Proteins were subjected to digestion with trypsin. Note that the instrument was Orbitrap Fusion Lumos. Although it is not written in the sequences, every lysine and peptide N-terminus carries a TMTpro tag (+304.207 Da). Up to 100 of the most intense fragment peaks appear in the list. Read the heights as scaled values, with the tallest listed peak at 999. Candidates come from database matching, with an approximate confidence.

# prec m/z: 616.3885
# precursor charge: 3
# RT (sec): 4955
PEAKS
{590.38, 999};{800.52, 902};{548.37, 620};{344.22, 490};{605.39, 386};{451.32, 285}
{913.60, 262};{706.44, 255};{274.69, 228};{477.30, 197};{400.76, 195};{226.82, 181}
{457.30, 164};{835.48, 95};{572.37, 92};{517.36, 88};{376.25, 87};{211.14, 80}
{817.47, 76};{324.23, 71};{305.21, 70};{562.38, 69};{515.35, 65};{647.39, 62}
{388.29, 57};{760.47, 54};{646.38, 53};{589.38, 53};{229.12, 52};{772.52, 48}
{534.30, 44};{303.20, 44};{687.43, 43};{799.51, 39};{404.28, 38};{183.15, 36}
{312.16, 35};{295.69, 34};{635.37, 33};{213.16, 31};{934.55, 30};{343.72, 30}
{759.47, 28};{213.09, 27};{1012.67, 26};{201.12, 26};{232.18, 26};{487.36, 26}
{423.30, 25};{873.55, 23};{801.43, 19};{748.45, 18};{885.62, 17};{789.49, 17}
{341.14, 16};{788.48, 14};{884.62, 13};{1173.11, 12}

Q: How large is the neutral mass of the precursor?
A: From (m/z − 1.00728) × 3 we get 1846.144 Da.

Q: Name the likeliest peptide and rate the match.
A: ATIPLLVETGPK
Posterior probability: 0.99

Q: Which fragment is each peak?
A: [(183.15, "internal IP-CO"), (201.12, "internal VE-CO"), (211.14, "internal IP"), (213.16, "internal LV"), (229.12, "internal VE"), (274.69, "y2 2+"), (303.20, "y3 2+"), (305.21, "intact tag"), (324.23, "internal IPL"), (376.25, "b1"), (423.30, "internal PLLV"), (451.32, "y1"), (477.30, "b2"), (548.37, "y2"), (562.38, "a3"), (572.37, "b3-H2O"), (590.38, "b3"), (605.39, "y3"), (687.43, "b4"), (706.44, "y4"), (772.52, "a5"), (800.52, "b5"), (817.47, "y5-H2O"), (835.48, "y5"), (913.60, "b6"), (934.55, "y6"), (1012.67, "b7")]

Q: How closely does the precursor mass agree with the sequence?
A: The theoretical m/z is 616.3881, which gives an error of +0.6 ppm.

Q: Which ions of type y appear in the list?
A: y1, y2, y3, y4, y5 and y6.